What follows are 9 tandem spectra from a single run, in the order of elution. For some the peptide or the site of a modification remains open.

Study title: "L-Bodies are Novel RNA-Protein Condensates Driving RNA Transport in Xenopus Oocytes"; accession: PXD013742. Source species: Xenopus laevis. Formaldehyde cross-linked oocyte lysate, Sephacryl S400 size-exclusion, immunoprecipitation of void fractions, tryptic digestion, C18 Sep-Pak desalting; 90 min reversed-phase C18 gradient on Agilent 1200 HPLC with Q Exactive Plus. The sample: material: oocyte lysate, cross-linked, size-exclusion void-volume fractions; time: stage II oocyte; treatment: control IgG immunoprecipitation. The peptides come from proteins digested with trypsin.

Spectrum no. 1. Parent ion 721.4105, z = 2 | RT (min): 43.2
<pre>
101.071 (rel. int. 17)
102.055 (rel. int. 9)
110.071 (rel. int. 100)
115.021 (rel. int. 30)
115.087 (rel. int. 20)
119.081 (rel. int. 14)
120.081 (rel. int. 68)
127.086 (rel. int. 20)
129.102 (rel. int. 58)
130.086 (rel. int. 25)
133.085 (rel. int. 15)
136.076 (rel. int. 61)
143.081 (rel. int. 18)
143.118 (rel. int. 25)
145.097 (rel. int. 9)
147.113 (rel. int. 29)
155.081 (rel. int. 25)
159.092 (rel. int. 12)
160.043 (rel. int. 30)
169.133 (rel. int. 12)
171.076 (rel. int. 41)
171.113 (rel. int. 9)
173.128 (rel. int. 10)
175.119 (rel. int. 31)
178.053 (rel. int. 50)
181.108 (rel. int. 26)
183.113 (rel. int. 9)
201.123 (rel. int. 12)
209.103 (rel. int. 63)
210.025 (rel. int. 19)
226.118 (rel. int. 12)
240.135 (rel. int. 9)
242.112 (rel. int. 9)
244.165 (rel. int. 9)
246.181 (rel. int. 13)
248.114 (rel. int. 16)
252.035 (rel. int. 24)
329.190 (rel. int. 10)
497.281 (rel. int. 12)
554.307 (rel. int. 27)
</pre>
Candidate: HAGYVISLQNIVK
ID confidence: fairly high
Monoisotopic mass: 1440.8089 Da
Matched intensity: 40%
Cleavages seen: 3 of 12
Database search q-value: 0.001
Stretches of unproven order: H1-A2, G3-I11
Fragment assignments:
<pre>
101.071 (rel. int. 17) <imm. Q>
102.055 (rel. int. 9) <n/a>
110.071 (rel. int. 100) <imm. H>
115.021 (rel. int. 30) <n/a>
115.087 (rel. int. 20) <n/a>
119.081 (rel. int. 14) <n/a>
120.081 (rel. int. 68) <n/a>
127.086 (rel. int. 20) <n/a>
129.102 (rel. int. 58) <y(1)-H2O>
130.086 (rel. int. 25) <y(1)-NH3>
133.085 (rel. int. 15) <n/a>
136.076 (rel. int. 61) <imm. Y>
143.081 (rel. int. 18) <n/a>
143.118 (rel. int. 25) <n/a>
145.097 (rel. int. 9) <n/a>
147.113 (rel. int. 29) <y(1)>
155.081 (rel. int. 25) <n/a>
159.092 (rel. int. 12) <n/a>
160.043 (rel. int. 30) <n/a>
169.133 (rel. int. 12) <n/a>
171.076 (rel. int. 41) <n/a>
171.113 (rel. int. 9) <n/a>
173.128 (rel. int. 10) <n/a>
175.119 (rel. int. 31) <n/a>
178.053 (rel. int. 50) <n/a>
181.108 (rel. int. 26) <a(2)>
183.113 (rel. int. 9) <n/a>
201.123 (rel. int. 12) <n/a>
209.103 (rel. int. 63) <b(2)>
210.025 (rel. int. 19) <n/a>
226.118 (rel. int. 12) <n/a>
240.135 (rel. int. 9) <n/a>
242.112 (rel. int. 9) <n/a>
244.165 (rel. int. 9) <n/a>
246.181 (rel. int. 13) <y(2)>
248.114 (rel. int. 16) <b(3)-H2O>
252.035 (rel. int. 24) <n/a>
329.190 (rel. int. 10) <n/a>
497.281 (rel. int. 12) <n/a>
554.307 (rel. int. 27) <n/a>
</pre>

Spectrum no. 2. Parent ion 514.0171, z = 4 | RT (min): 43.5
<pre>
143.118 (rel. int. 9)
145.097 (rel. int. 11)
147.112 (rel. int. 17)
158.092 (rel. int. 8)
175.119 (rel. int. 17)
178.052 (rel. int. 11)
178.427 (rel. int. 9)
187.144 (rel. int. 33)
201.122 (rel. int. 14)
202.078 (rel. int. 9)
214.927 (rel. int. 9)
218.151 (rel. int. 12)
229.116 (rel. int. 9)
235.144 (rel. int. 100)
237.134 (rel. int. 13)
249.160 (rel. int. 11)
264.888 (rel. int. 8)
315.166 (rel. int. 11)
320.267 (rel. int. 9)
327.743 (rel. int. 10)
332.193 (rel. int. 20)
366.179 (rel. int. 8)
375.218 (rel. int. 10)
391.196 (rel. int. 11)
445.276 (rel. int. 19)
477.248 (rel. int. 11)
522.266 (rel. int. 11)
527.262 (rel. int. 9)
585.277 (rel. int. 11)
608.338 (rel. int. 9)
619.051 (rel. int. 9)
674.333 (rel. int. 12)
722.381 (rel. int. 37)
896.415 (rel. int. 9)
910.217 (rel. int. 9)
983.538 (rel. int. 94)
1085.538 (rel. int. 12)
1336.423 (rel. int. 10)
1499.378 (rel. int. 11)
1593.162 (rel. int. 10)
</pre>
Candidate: DKVAGHSLGYGFVNYLNAK
ID confidence: fairly high
Monoisotopic mass: 2052.0429 Da
Matched intensity: 24%
Cleavages seen: 7 of 18
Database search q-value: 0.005
Stretches of unproven order: D1-G11, F12-V13
Fragment assignments:
<pre>
143.118 (rel. int. 9) <n/a>
145.097 (rel. int. 11) <n/a>
147.112 (rel. int. 17) <y(1)>
158.092 (rel. int. 8) <n/a>
175.119 (rel. int. 17) <n/a>
178.052 (rel. int. 11) <n/a>
178.427 (rel. int. 9) <n/a>
187.144 (rel. int. 33) <n/a>
201.122 (rel. int. 14) <y(2)-NH3>
202.078 (rel. int. 9) <n/a>
214.927 (rel. int. 9) <n/a>
218.151 (rel. int. 12) <y(2)>
229.116 (rel. int. 9) <n/a>
235.144 (rel. int. 100) <n/a>
237.134 (rel. int. 13) <n/a>
249.160 (rel. int. 11) <n/a>
264.888 (rel. int. 8) <n/a>
315.166 (rel. int. 11) <y(3)-NH3>
320.267 (rel. int. 9) <n/a>
327.743 (rel. int. 10) <n/a>
332.193 (rel. int. 20) <y(3)>
366.179 (rel. int. 8) <n/a>
375.218 (rel. int. 10) <n/a>
391.196 (rel. int. 11) <int(NYL)>
445.276 (rel. int. 19) <y(4)>
477.248 (rel. int. 11) <n/a>
522.266 (rel. int. 11) <n/a>
527.262 (rel. int. 9) <n/a>
585.277 (rel. int. 11) <n/a>
608.338 (rel. int. 9) <y(5)>
619.051 (rel. int. 9) <n/a>
674.333 (rel. int. 12) <n/a>
722.381 (rel. int. 37) <y(6)>
896.415 (rel. int. 9) <n/a>
910.217 (rel. int. 9) <n/a>
983.538 (rel. int. 94) <n/a>
1085.538 (rel. int. 12) <b(11)>
1336.423 (rel. int. 10) <n/a>
1499.378 (rel. int. 11) <n/a>
1593.162 (rel. int. 10) <n/a>
</pre>

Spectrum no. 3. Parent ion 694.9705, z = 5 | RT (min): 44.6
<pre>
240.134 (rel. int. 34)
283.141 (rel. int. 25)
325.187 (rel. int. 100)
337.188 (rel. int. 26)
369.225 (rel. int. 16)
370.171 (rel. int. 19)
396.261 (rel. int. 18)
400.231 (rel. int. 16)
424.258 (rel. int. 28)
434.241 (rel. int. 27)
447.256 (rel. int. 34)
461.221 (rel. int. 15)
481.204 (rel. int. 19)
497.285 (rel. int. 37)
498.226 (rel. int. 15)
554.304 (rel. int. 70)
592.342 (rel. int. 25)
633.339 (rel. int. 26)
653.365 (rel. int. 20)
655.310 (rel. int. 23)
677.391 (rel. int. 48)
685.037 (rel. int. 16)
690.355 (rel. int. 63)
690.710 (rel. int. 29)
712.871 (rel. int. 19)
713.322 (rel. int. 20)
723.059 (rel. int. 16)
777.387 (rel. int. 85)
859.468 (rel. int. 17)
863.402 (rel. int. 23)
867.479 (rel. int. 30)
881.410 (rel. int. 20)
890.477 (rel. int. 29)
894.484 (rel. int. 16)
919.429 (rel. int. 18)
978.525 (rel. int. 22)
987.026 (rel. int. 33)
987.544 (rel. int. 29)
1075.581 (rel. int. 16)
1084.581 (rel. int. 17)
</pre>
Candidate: QSGPQSQPAPLNVPPPAAPVLGTINDENRRPPR
ID confidence: fairly high
Monoisotopic mass: 3469.8178 Da
Matched intensity: 50%
Cleavages seen: 10 of 32
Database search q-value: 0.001
Stretches of unproven order: Q1-P4, S6-Q7, P8-A9, P10-V13, P16-A18, P19-L21, G22-R30, P31-R33
Fragment assignments:
<pre>
240.134 (rel. int. 34) <int(PAA)>
283.141 (rel. int. 25) <int(GPQ)>
325.187 (rel. int. 100) <int(PLN)>
337.188 (rel. int. 26) <int(PPAA)>
369.225 (rel. int. 16) <y(3)>
370.171 (rel. int. 19) <b(4)>
396.261 (rel. int. 18) <n/a>
400.231 (rel. int. 16) <n/a>
424.258 (rel. int. 28) <int(PLNV)>
434.241 (rel. int. 27) <int(PPPAA)>
447.256 (rel. int. 34) <n/a>
461.221 (rel. int. 15) <n/a>
481.204 (rel. int. 19) <b(5)-NH3>
497.285 (rel. int. 37) <n/a>
498.226 (rel. int. 15) <b(5)>
554.304 (rel. int. 70) <n/a>
592.342 (rel. int. 25) <int(PAPLNV)>
633.339 (rel. int. 26) <n/a>
653.365 (rel. int. 20) <n/a>
655.310 (rel. int. 23) <n/a>
677.391 (rel. int. 48) <n/a>
685.037 (rel. int. 16) <n/a>
690.355 (rel. int. 63) <n/a>
690.710 (rel. int. 29) <y(19)+++>
712.871 (rel. int. 19) <y(12)++>
713.322 (rel. int. 20) <b(7)>
723.059 (rel. int. 16) <y(20)+++>
777.387 (rel. int. 85) <n/a>
859.468 (rel. int. 17) <n/a>
863.402 (rel. int. 23) <b(9)-H2O>
867.479 (rel. int. 30) <y(15)++>
881.410 (rel. int. 20) <b(9)>
890.477 (rel. int. 29) <n/a>
894.484 (rel. int. 16) <y(16)-NH3++>
919.429 (rel. int. 18) <n/a>
978.525 (rel. int. 22) <y(18)-NH3++>
987.026 (rel. int. 33) <y(18)++>
987.544 (rel. int. 29) <n/a>
1075.581 (rel. int. 16) <y(20)-NH3++>
1084.581 (rel. int. 17) <n/a>
</pre>

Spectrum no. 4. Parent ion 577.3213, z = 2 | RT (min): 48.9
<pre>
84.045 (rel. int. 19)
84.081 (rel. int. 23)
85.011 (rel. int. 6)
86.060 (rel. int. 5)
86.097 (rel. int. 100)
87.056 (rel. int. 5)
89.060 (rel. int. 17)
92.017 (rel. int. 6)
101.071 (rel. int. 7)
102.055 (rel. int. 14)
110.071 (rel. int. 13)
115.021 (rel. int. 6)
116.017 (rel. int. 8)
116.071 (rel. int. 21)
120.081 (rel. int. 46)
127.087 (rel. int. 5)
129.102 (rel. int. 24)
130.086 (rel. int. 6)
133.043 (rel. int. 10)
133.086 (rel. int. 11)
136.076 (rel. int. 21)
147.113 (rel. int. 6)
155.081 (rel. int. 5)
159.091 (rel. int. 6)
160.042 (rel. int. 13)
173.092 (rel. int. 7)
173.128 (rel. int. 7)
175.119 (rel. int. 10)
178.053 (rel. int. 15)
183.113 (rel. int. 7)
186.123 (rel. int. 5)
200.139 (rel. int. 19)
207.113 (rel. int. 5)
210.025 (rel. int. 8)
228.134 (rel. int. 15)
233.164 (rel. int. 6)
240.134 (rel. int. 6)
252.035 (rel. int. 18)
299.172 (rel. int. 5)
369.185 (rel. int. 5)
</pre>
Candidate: NLAYGLSFIR
ID confidence: low
Not ruled out: NLAYGISFIR (low)
Fragment assignments (best match):
<pre>
84.045 (rel. int. 19) <n/a>
84.081 (rel. int. 23) <n/a>
85.011 (rel. int. 6) <n/a>
86.060 (rel. int. 5) <n/a>
86.097 (rel. int. 100) <imm. L/I>
87.056 (rel. int. 5) <a(1)>
89.060 (rel. int. 17) <n/a>
92.017 (rel. int. 6) <n/a>
101.071 (rel. int. 7) <n/a>
102.055 (rel. int. 14) <n/a>
110.071 (rel. int. 13) <n/a>
115.021 (rel. int. 6) <n/a>
116.017 (rel. int. 8) <n/a>
116.071 (rel. int. 21) <n/a>
120.081 (rel. int. 46) <imm. F>
127.087 (rel. int. 5) <n/a>
129.102 (rel. int. 24) <n/a>
130.086 (rel. int. 6) <n/a>
133.043 (rel. int. 10) <n/a>
133.086 (rel. int. 11) <n/a>
136.076 (rel. int. 21) <imm. Y>
147.113 (rel. int. 6) <n/a>
155.081 (rel. int. 5) <n/a>
159.091 (rel. int. 6) <n/a>
160.042 (rel. int. 13) <n/a>
173.092 (rel. int. 7) <n/a>
173.128 (rel. int. 7) <n/a>
175.119 (rel. int. 10) <y(1)>
178.053 (rel. int. 15) <n/a>
183.113 (rel. int. 7) <n/a>
186.123 (rel. int. 5) <n/a>
200.139 (rel. int. 19) <a(2)>
207.113 (rel. int. 5) <n/a>
210.025 (rel. int. 8) <n/a>
228.134 (rel. int. 15) <b(2)>
233.164 (rel. int. 6) <n/a>
240.134 (rel. int. 6) <n/a>
252.035 (rel. int. 18) <n/a>
299.172 (rel. int. 5) <b(3)>
369.185 (rel. int. 5) <n/a>
</pre>

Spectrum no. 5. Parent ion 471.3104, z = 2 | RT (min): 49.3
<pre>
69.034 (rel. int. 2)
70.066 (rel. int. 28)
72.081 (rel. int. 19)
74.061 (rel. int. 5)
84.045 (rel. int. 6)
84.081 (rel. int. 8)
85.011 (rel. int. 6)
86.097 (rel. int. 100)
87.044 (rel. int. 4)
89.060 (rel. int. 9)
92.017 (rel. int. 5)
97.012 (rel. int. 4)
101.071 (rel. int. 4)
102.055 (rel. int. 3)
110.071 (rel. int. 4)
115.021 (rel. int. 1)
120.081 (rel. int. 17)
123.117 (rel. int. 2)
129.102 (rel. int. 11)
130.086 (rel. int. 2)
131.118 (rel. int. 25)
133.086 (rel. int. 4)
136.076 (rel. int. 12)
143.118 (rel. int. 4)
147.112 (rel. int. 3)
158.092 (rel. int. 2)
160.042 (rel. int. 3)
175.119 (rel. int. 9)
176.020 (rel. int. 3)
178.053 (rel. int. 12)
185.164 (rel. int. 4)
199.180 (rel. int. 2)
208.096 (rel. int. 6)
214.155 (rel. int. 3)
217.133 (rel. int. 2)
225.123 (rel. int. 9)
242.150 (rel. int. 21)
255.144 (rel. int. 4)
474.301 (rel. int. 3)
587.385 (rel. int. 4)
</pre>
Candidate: LQLLSVLR
ID confidence: medium
Fragment assignments:
<pre>
69.034 (rel. int. 2) <n/a>
70.066 (rel. int. 28) <n/a>
72.081 (rel. int. 19) <imm. V>
74.061 (rel. int. 5) <n/a>
84.045 (rel. int. 6) <imm. Q-NH3>
84.081 (rel. int. 8) <n/a>
85.011 (rel. int. 6) <n/a>
86.097 (rel. int. 100) <imm. L/I>
87.044 (rel. int. 4) <n/a>
89.060 (rel. int. 9) <n/a>
92.017 (rel. int. 5) <n/a>
97.012 (rel. int. 4) <n/a>
101.071 (rel. int. 4) <imm. Q>
102.055 (rel. int. 3) <n/a>
110.071 (rel. int. 4) <n/a>
115.021 (rel. int. 1) <n/a>
120.081 (rel. int. 17) <n/a>
123.117 (rel. int. 2) <n/a>
129.102 (rel. int. 11) <n/a>
130.086 (rel. int. 2) <n/a>
131.118 (rel. int. 25) <n/a>
133.086 (rel. int. 4) <n/a>
136.076 (rel. int. 12) <n/a>
143.118 (rel. int. 4) <n/a>
147.112 (rel. int. 3) <n/a>
158.092 (rel. int. 2) <y(1)-NH3>
160.042 (rel. int. 3) <n/a>
175.119 (rel. int. 9) <y(1)>
176.020 (rel. int. 3) <n/a>
178.053 (rel. int. 12) <n/a>
185.164 (rel. int. 4) <n/a>
199.180 (rel. int. 2) <n/a>
208.096 (rel. int. 6) <n/a>
214.155 (rel. int. 3) <a(2)>
217.133 (rel. int. 2) <n/a>
225.123 (rel. int. 9) <b(2)-NH3>
242.150 (rel. int. 21) <b(2)>
255.144 (rel. int. 4) <n/a>
474.301 (rel. int. 3) <y(4)>
587.385 (rel. int. 4) <y(5)>
</pre>

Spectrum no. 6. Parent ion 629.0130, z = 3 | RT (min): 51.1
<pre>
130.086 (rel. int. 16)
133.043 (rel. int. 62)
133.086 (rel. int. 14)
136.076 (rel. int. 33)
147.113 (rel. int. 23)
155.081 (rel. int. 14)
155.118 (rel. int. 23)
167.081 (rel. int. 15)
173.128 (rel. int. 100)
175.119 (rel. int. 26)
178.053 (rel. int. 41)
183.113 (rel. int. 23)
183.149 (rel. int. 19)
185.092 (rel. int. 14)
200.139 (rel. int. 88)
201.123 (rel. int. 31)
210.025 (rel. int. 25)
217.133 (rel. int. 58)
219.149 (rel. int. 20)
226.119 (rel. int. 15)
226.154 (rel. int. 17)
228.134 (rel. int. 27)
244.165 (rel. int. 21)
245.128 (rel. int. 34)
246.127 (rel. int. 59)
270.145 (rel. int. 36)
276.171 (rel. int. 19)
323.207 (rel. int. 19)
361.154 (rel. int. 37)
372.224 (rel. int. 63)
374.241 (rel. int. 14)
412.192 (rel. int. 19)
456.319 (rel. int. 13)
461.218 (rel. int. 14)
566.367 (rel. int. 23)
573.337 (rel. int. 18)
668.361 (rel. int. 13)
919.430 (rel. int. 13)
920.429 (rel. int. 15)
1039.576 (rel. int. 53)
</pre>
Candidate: SLC[Carbamidomethyl]IPFKPLSELQPGAK
ID confidence: fairly high
Monoisotopic mass: 1884.0179 Da
Matched intensity: 44%
Cleavages seen: 5 of 16
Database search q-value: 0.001
Stretches of unproven order: S1-L2, I4-K7, P8-Q13, P14-A16
Fragment assignments:
<pre>
130.086 (rel. int. 16) <y(1)-NH3>
133.043 (rel. int. 62) <imm. C(cam)>
133.086 (rel. int. 14) <n/a>
136.076 (rel. int. 33) <n/a>
147.113 (rel. int. 23) <y(1)>
155.081 (rel. int. 14) <n/a>
155.118 (rel. int. 23) <n/a>
167.081 (rel. int. 15) <n/a>
173.128 (rel. int. 100) <a(2)>
175.119 (rel. int. 26) <n/a>
178.053 (rel. int. 41) <n/a>
183.113 (rel. int. 23) <b(2)-H2O>
183.149 (rel. int. 19) <n/a>
185.092 (rel. int. 14) <n/a>
200.139 (rel. int. 88) <y(2)-H2O>
201.123 (rel. int. 31) <b(2)>
210.025 (rel. int. 25) <n/a>
217.133 (rel. int. 58) <n/a>
219.149 (rel. int. 20) <n/a>
226.119 (rel. int. 15) <int(PGA)>
226.154 (rel. int. 17) <n/a>
228.134 (rel. int. 27) <n/a>
244.165 (rel. int. 21) <n/a>
245.128 (rel. int. 34) <n/a>
246.127 (rel. int. 59) <n/a>
270.145 (rel. int. 36) <n/a>
276.171 (rel. int. 19) <n/a>
323.207 (rel. int. 19) <n/a>
361.154 (rel. int. 37) <b(3)>
372.224 (rel. int. 63) <y(4)>
374.241 (rel. int. 14) <n/a>
412.192 (rel. int. 19) <n/a>
456.319 (rel. int. 13) <n/a>
461.218 (rel. int. 14) <n/a>
566.367 (rel. int. 23) <n/a>
573.337 (rel. int. 18) <n/a>
668.361 (rel. int. 13) <int(PLSELQ)>
919.430 (rel. int. 13) <n/a>
920.429 (rel. int. 15) <n/a>
1039.576 (rel. int. 53) <y(10)>
</pre>

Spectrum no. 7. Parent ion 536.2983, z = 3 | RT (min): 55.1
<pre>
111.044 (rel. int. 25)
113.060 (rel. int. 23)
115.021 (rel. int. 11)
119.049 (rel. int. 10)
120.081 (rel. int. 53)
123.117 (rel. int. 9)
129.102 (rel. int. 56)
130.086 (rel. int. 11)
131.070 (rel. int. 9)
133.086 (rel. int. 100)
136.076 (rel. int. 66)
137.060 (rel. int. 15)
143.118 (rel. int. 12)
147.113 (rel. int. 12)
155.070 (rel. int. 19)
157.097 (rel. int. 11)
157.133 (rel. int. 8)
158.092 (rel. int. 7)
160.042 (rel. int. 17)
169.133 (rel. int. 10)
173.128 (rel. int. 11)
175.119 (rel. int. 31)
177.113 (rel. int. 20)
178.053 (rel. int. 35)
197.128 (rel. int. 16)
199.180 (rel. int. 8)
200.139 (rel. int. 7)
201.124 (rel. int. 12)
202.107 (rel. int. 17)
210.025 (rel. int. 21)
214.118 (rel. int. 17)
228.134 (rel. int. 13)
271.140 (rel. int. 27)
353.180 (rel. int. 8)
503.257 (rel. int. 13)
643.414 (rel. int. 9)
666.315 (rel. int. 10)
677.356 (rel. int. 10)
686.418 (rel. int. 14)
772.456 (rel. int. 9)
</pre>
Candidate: QLIDIAYLNTSSIR
ID confidence: low
Fragment assignments:
<pre>
111.044 (rel. int. 25) <n/a>
113.060 (rel. int. 23) <n/a>
115.021 (rel. int. 11) <n/a>
119.049 (rel. int. 10) <n/a>
120.081 (rel. int. 53) <n/a>
123.117 (rel. int. 9) <n/a>
129.102 (rel. int. 56) <n/a>
130.086 (rel. int. 11) <n/a>
131.070 (rel. int. 9) <n/a>
133.086 (rel. int. 100) <n/a>
136.076 (rel. int. 66) <imm. Y>
137.060 (rel. int. 15) <n/a>
143.118 (rel. int. 12) <n/a>
147.113 (rel. int. 12) <n/a>
155.070 (rel. int. 19) <n/a>
157.097 (rel. int. 11) <n/a>
157.133 (rel. int. 8) <n/a>
158.092 (rel. int. 7) <y(1)-NH3>
160.042 (rel. int. 17) <n/a>
169.133 (rel. int. 10) <n/a>
173.128 (rel. int. 11) <n/a>
175.119 (rel. int. 31) <y(1)>
177.113 (rel. int. 20) <n/a>
178.053 (rel. int. 35) <n/a>
197.128 (rel. int. 16) <n/a>
199.180 (rel. int. 8) <n/a>
200.139 (rel. int. 7) <n/a>
201.124 (rel. int. 12) <n/a>
202.107 (rel. int. 17) <n/a>
210.025 (rel. int. 21) <n/a>
214.118 (rel. int. 17) <n/a>
228.134 (rel. int. 13) <n/a>
271.140 (rel. int. 27) <n/a>
353.180 (rel. int. 8) <n/a>
503.257 (rel. int. 13) <n/a>
643.414 (rel. int. 9) <n/a>
666.315 (rel. int. 10) <n/a>
677.356 (rel. int. 10) <y(6)>
686.418 (rel. int. 14) <n/a>
772.456 (rel. int. 9) <n/a>
</pre>

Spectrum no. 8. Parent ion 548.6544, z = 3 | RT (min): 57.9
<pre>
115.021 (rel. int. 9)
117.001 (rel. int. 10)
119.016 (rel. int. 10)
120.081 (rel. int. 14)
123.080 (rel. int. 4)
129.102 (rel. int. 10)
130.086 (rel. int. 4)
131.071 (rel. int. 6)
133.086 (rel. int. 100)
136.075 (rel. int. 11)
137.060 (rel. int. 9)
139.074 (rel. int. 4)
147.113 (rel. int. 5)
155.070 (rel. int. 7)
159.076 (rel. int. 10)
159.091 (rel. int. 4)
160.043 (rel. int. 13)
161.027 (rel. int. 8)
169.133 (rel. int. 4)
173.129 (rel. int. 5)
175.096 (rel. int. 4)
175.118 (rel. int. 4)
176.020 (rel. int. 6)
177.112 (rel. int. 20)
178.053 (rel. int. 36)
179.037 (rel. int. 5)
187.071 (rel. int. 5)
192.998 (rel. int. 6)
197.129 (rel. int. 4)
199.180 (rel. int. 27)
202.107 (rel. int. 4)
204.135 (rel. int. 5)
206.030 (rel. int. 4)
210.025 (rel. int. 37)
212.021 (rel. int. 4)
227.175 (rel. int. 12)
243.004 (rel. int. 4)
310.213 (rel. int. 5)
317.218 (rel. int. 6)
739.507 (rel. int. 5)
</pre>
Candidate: GLAVLGGQYLLGGQLGK
ID confidence: low
Fragment assignments:
<pre>
115.021 (rel. int. 9) <n/a>
117.001 (rel. int. 10) <n/a>
119.016 (rel. int. 10) <n/a>
120.081 (rel. int. 14) <n/a>
123.080 (rel. int. 4) <n/a>
129.102 (rel. int. 10) <y(1)-H2O>
130.086 (rel. int. 4) <y(1)-NH3>
131.071 (rel. int. 6) <n/a>
133.086 (rel. int. 100) <n/a>
136.075 (rel. int. 11) <imm. Y>
137.060 (rel. int. 9) <n/a>
139.074 (rel. int. 4) <n/a>
147.113 (rel. int. 5) <y(1)>
155.070 (rel. int. 7) <n/a>
159.076 (rel. int. 10) <n/a>
159.091 (rel. int. 4) <n/a>
160.043 (rel. int. 13) <n/a>
161.027 (rel. int. 8) <n/a>
169.133 (rel. int. 4) <n/a>
173.129 (rel. int. 5) <n/a>
175.096 (rel. int. 4) <n/a>
175.118 (rel. int. 4) <n/a>
176.020 (rel. int. 6) <n/a>
177.112 (rel. int. 20) <n/a>
178.053 (rel. int. 36) <n/a>
179.037 (rel. int. 5) <n/a>
187.071 (rel. int. 5) <n/a>
192.998 (rel. int. 6) <n/a>
197.129 (rel. int. 4) <n/a>
199.180 (rel. int. 27) <n/a>
202.107 (rel. int. 4) <n/a>
204.135 (rel. int. 5) <y(2)>
206.030 (rel. int. 4) <n/a>
210.025 (rel. int. 37) <n/a>
212.021 (rel. int. 4) <n/a>
227.175 (rel. int. 12) <n/a>
243.004 (rel. int. 4) <n/a>
310.213 (rel. int. 5) <n/a>
317.218 (rel. int. 6) <y(3)>
739.507 (rel. int. 5) <n/a>
</pre>

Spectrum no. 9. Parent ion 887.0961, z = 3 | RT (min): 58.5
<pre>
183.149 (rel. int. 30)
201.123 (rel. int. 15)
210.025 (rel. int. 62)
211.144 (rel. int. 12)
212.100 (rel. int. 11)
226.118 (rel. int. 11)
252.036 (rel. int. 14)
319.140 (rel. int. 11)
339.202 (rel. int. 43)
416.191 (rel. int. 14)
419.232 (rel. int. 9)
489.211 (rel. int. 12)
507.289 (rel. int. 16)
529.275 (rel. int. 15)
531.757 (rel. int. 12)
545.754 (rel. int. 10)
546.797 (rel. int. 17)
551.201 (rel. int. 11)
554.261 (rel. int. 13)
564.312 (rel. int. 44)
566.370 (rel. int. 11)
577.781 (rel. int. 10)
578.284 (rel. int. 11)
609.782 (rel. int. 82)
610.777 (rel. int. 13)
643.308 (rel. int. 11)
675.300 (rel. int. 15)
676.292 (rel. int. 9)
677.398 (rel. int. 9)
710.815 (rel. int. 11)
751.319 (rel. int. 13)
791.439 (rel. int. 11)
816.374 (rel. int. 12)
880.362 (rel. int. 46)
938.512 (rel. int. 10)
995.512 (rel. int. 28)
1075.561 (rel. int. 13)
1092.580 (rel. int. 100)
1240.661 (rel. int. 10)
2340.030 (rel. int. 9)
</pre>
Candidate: SIEM[Oxidation]HHEPLQMAFPGFNIGFNVK
ID confidence: fairly high
Monoisotopic mass: 2658.2723 Da
Matched intensity: 69%
Cleavages seen: 14 of 22
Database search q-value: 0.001
Stretches of unproven order: S1-I2, E3-H6, P14-G15, F20-K23
Fragment assignments:
<pre>
183.149 (rel. int. 30) <int(PL-CO)>
201.123 (rel. int. 15) <b(2)>
210.025 (rel. int. 62) <n/a>
211.144 (rel. int. 12) <int(PL)>
212.100 (rel. int. 11) <n/a>
226.118 (rel. int. 11) <n/a>
252.036 (rel. int. 14) <n/a>
319.140 (rel. int. 11) <int(GFN)>
339.202 (rel. int. 43) <y(6)++>
416.191 (rel. int. 14) <int(PGFN)>
419.232 (rel. int. 9) <n/a>
489.211 (rel. int. 12) <b(8)++>
507.289 (rel. int. 16) <y(4)>
529.275 (rel. int. 15) <int(PGFNI)>
531.757 (rel. int. 12) <n/a>
545.754 (rel. int. 10) <b(9)++>
546.797 (rel. int. 17) <y(10)++>
551.201 (rel. int. 11) <int(EM[Oxidation]HH)>
554.261 (rel. int. 13) <n/a>
564.312 (rel. int. 44) <y(5)>
566.370 (rel. int. 11) <n/a>
577.781 (rel. int. 10) <n/a>
578.284 (rel. int. 11) <n/a>
609.782 (rel. int. 82) <b(10)++>
610.777 (rel. int. 13) <n/a>
643.308 (rel. int. 11) <n/a>
675.300 (rel. int. 15) <b(11)++>
676.292 (rel. int. 9) <n/a>
677.398 (rel. int. 9) <y(6)>
710.815 (rel. int. 11) <b(12)++>
751.319 (rel. int. 13) <b(6)>
791.439 (rel. int. 11) <y(7)>
816.374 (rel. int. 12) <n/a>
880.362 (rel. int. 46) <b(7)>
938.512 (rel. int. 10) <y(8)>
995.512 (rel. int. 28) <n/a>
1075.561 (rel. int. 13) <y(10)-NH3>
1092.580 (rel. int. 100) <y(10)>
1240.661 (rel. int. 10) <n/a>
2340.030 (rel. int. 9) <n/a>
</pre>